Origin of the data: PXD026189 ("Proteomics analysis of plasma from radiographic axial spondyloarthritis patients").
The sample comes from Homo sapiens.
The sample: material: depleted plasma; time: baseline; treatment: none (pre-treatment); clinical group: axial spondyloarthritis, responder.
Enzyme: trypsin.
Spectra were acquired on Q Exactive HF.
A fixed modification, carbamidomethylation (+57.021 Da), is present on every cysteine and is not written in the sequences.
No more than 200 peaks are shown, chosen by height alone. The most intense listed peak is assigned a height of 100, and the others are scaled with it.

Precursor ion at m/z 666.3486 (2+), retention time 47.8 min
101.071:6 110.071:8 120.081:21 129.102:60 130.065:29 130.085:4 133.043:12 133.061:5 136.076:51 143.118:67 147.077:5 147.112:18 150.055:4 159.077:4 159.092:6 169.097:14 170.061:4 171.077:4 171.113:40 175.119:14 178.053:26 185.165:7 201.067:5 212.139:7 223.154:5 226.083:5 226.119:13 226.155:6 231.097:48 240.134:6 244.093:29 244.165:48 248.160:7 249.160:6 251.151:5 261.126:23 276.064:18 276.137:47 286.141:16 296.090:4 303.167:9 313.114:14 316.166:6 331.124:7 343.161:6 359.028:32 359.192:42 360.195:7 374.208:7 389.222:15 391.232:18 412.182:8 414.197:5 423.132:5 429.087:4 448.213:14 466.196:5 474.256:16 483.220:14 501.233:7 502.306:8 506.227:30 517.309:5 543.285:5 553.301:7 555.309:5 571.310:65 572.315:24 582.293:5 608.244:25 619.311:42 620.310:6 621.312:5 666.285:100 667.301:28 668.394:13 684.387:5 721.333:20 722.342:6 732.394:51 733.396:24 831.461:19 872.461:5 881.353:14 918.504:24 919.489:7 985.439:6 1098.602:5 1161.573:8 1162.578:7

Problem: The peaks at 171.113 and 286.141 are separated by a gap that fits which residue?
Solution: The gap comes to 115.028. The residue that fits is aspartate (D), residue mass 115.027.

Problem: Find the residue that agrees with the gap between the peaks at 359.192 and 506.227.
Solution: They sit 147.035 apart, and that matches methionine (M) with oxidation (residue mass 147.035).

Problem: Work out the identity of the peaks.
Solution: 231.097 -> y2 +PD | 359.192 -> y3 +K | 506.227 -> y4 +M[Oxidation] | 619.311 -> y5 +L | 732.394 -> y6 +L | 831.461 -> y7 +V | 918.504 -> y8 +S | 1161.573 -> y10 +DQ | 171.113 -> b2 +AV | 286.141 -> b3 +D | 414.197 -> b4 +Q | 501.233 -> b5 +S | 555.309 -> y5-CH4SO | 668.394 -> y6-CH4SO | 483.220 -> b5-H2O | 582.293 -> b6-H2O | 143.118 -> a2 | 313.114 -> DQS-H2O internal | 331.124 -> DQS internal | 343.161 -> VDQ internal | 374.208 -> LLM[Oxidation] internal | 389.222 -> LM[Oxidation]K internal | 502.306 -> LLM[Oxidation]K internal | 101.071 -> imm(Q) | 360.195 -> y3 iso1 | 620.310 -> y5 iso1 | 621.312 -> y5 iso2 | 733.396 -> y6 iso1 | 1162.578 -> y10 iso1

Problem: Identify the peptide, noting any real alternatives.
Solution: AVDQSVLLM[Oxidation]KPD, probability 99%